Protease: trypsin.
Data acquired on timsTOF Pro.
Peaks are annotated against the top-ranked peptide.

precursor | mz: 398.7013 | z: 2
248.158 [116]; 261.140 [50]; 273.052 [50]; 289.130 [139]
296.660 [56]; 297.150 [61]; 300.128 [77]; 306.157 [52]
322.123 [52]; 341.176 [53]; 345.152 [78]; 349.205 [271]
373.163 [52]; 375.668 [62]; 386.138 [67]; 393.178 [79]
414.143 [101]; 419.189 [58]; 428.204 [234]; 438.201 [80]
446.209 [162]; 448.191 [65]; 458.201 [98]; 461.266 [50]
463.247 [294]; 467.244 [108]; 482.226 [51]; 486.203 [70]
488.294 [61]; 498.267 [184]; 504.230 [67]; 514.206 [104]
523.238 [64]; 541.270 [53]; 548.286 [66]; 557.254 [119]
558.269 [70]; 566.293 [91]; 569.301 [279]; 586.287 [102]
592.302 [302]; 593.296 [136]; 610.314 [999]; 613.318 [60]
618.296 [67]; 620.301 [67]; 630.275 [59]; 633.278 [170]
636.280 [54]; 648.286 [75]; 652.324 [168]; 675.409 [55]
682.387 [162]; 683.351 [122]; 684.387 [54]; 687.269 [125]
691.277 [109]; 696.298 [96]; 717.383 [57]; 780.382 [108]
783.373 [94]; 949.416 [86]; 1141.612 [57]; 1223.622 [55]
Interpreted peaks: 248.158 [y2], 296.660 [y6-H2O 2+], 297.150 [y6-NH3 2+], 349.205 [y3], 448.191 [b4], 592.302 [y6-H2O], 593.296 [y6-NH3], 610.314 [y6]
Candidate peptides:
1. WGGFTTK, 60%
2. something else, 40%